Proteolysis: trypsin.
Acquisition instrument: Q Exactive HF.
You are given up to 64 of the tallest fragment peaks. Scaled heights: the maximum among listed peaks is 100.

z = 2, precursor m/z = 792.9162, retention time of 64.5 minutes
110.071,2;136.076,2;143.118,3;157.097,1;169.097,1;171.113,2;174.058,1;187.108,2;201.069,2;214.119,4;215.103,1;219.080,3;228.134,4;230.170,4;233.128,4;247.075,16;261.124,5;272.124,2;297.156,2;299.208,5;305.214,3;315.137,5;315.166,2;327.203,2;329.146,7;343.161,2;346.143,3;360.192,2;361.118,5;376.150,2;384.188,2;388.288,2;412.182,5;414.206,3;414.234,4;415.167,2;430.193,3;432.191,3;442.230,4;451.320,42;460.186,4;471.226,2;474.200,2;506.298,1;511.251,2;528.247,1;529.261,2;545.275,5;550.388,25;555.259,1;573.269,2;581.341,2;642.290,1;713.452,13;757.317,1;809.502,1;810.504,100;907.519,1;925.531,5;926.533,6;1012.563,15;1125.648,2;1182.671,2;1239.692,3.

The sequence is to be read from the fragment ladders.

For precursor m/z 792.9162 and charge 2+: neutral mass 1583.818 Da.

y series from the C-terminal end, starting value H2O + H+ (19.018):
y1 451.320: +432.302 = K(+304.21)
y2 550.388: +99.068 = V
y3 713.452: +163.064 = Y
y4 810.504: +97.052 = P
y5 925.531: +115.027 = D
y6 1012.563: +87.032 = S
y7 1125.648: +113.085 = L/I
y8 1182.671: +57.023 = G
y9 1239.692: +57.021 = G
Interval from the last y ion to the full peptide (MH+): 345.13 = an open gap

Here is the b series, read from the N-terminus and starting from a proton (1.007):
b2 247.075: +246.068 = a gap that could be D + M
b3 346.143: +99.068 = V
b? 460.186: +114.043 = a mass that would fit N, or G + G
b? 573.269: +113.083 = L/I

Together the steps give {246.068}VGGLSDPYVK(tmtpro), with each open stretch written as its mass. Each L may be isoleucine.

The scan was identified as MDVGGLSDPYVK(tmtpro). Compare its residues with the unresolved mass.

MD weighs 246.067, for the gap of 246.068.
Whole peptide: calculated 1583.819 Da, measured 1583.818.

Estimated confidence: very strong
What each peak is:
mz,ion
136.076,imm Y
143.118,int(GL-CO)
157.097,int(VG)
171.113,int(GL)
187.108,int(DV-CO)
214.119,int(VGG)
215.103,int(DV)
219.080,a2
228.134,int(GGL)
233.128,int(PY-CO)
247.075,b2
261.124,int(PY)
272.124,int(DVG)
305.214,intact tag
315.166,int(GGLS)
327.203,int(VGGL)
329.146,int(DVGG)
346.143,b3
360.192,int(PYV)
376.150,int(DPY)
432.191,a5
451.320,y1
460.186,b5
545.275,a6
550.388,y2
555.259,b6-H2O
573.269,b6
642.290,b7-H2O
713.452,y3
757.317,b8-H2O
810.504,y4
907.519,y5-H2O
925.531,y5
926.533,y5 13C
1012.563,y6
1125.648,y7
1182.671,y8
1239.692,y9